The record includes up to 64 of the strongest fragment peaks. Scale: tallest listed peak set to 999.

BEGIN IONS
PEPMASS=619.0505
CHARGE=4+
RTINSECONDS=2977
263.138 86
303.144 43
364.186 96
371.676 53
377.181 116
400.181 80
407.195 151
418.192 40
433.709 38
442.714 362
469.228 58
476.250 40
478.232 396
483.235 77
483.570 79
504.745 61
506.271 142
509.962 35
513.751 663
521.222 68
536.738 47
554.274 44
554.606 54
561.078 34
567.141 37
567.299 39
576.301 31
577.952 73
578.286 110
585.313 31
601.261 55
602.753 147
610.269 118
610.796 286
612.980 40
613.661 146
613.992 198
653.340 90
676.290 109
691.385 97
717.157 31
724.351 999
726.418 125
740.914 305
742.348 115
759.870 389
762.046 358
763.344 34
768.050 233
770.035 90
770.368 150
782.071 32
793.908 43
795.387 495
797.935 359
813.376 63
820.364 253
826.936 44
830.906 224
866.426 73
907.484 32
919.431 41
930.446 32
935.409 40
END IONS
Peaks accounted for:
b8++: 371.676
b9++: 407.195
b10-H2O++: 433.709
b10++: 442.714
b11-H2O++: 469.228
b11++: 478.232
y14+++: 483.235
y14+++ isotope: 483.570
b12-H2O++: 504.745
b12++: 513.751
y17+++: 554.274
y17+++ isotope: 554.606
y18+++: 577.952
y18+++ isotope: 578.286
y14++: 724.351
b8: 742.348
y15++: 759.870
b25+++: 770.035
b25+++ isotope: 770.368
y16++: 795.387
b9: 813.376
y17++: 830.906
y18++: 866.426
y20++: 930.446
First choice: ERAAGEGAAAAAPDGPAHLGHDTLAF, probability 90%
Calculated monoisotopic mass: 2472.1782 Da
Explained intensity: 54%
Bond coverage: 7 of 25
Species: Chlamydomonas reinhardtii
Order not shown by the fragments: E1-E6, G7-A8, P13-A25

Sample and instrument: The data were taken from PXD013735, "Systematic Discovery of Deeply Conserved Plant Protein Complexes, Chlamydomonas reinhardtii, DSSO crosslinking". Sample source (organism): Chlamydomonas reinhardtii. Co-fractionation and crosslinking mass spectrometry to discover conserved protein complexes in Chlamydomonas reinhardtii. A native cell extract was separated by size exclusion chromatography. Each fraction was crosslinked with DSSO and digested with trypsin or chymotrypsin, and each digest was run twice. Protease for the digest: chymotrypsin. Peptides were fragmented with CID and the spectra were recorded on Orbitrap Fusion Lumos.